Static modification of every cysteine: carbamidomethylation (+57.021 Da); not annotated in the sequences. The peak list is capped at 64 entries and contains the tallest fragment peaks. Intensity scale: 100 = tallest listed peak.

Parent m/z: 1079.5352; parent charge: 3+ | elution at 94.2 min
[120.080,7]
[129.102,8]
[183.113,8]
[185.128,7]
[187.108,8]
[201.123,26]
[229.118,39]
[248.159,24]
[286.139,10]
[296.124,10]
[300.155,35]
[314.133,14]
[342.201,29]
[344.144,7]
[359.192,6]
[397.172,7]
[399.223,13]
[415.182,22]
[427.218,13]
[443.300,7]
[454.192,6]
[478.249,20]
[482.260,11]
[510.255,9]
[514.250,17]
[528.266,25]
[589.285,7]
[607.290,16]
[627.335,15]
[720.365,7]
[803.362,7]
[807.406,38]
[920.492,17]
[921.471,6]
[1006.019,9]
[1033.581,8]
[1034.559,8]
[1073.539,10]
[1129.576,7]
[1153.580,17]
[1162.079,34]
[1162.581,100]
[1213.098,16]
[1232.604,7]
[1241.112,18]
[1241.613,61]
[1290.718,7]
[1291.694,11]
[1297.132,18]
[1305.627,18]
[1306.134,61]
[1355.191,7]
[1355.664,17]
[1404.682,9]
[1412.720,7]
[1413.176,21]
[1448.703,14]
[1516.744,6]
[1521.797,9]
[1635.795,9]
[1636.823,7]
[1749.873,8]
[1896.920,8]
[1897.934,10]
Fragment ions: y2 (248.159) | y4 (478.249) | y5 (607.290) | y7 (807.406) | y8 (920.492) | y9 (1033.581) | y11 (1290.718) | y15 (1749.873) | y16 (1896.920) | y20²⁺ (1162.079) | y22²⁺ (1241.112) | y23²⁺ (1305.627) | b2 (229.118) | b3 (342.201) | b5 (528.266) | b6 (627.335) | y1-H2O (129.102) | y3-H2O (359.192) | y5-H2O (589.285) | y22-NH3²⁺ (1232.604) | y23-NH3²⁺ (1297.132) | b5-H2O (510.255) | a2 (201.123) | precursor-H2O³⁺ (1073.539) | int IA (185.128) | int AN[+0.9840]V (286.139) | int PSE-H2O (296.124) | int DIA (300.155) | int PSE (314.133) | int N[+0.9840]VE (344.144) | int IAN[+0.9840]V (399.223) | int DIAN[+0.9840] (415.182) | int PSEI (427.218) | Imm-F (120.080) | y16+i (1897.934)
Leading candidate: LDIAN[+0.9840]VEGTPSEIFNDTEKELLSIETETK
Estimated confidence: 15%
Also possible: LDIANVEGTPSEIFN[+0.9840]DTEKELLSIETETK [10%]
Too few site-determining ions to place the modification firmly.

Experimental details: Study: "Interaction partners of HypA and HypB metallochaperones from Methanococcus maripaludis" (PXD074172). The sample derives from Methanococcus maripaludis. Strep-tagged bait proteins purified on Strep-Tactin resin; bait-containing fractions combined and processed (some as gel bands); LC-MS/MS on Orbitrap Fusion Lumos. The digesting enzyme was trypsin. The measurements were made on Orbitrap Fusion Lumos.